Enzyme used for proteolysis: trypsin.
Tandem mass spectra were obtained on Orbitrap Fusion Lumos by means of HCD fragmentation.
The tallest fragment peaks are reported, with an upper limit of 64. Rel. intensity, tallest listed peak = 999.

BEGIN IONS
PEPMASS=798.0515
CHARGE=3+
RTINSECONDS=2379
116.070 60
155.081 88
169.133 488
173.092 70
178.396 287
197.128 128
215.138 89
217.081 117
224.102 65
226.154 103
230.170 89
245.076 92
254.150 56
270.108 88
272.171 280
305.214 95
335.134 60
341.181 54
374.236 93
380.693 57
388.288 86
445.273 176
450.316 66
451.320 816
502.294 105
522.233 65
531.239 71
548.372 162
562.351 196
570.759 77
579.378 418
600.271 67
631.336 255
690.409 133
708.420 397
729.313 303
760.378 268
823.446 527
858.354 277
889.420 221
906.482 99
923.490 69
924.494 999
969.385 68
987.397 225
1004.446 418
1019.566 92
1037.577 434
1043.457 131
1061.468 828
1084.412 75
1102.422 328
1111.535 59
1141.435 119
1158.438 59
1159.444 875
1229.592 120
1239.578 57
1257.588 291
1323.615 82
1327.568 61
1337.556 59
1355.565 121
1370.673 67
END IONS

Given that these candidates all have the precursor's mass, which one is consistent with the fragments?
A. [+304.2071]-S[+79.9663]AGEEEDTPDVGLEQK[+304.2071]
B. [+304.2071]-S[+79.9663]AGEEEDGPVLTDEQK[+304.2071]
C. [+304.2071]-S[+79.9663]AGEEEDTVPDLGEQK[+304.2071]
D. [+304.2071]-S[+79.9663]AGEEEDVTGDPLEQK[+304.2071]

B fits best. Matched b and y ions per candidate: 8 for A, 13 for B, 8 for C and 8 for D.

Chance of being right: 99%
Annotated peaks: 451.320 = y1, 579.378 = y2, 708.420 = y3, 823.446 = y4, 924.494 = y5, 1037.577 = y6, 600.271 = b3, 729.313 = b4, 858.354 = b5, 987.397 = b6, 1102.422 = b7, 1159.444 = b8, 1355.565 = b10, 562.351 = y2-NH3, 690.409 = y3-H2O, 906.482 = y5-H2O, 1019.566 = y6-H2O, 445.273 = b2-H3PO4, 502.294 = b3-H3PO4, 631.336 = b4-H3PO4, 760.378 = b5-H3PO4, 889.420 = b6-H3PO4, 969.385 = b6-H2O, 1004.446 = b7-H3PO4, 1084.412 = b7-H2O, 1061.468 = b8-H3PO4, 1141.435 = b8-H2O, 1257.588 = b10-H3PO4, 1337.556 = b10-H2O, 1370.673 = b11-H3PO4, 1327.568 = a10, 155.081 = int. GP, 169.133 = int. PV-CO, 197.128 = int. PV, 215.138 = int. LT, 217.081 = int. TD, 245.076 = int. ED, 254.150 = int. GPV, 270.108 = int. DGP, 305.214 = whole tag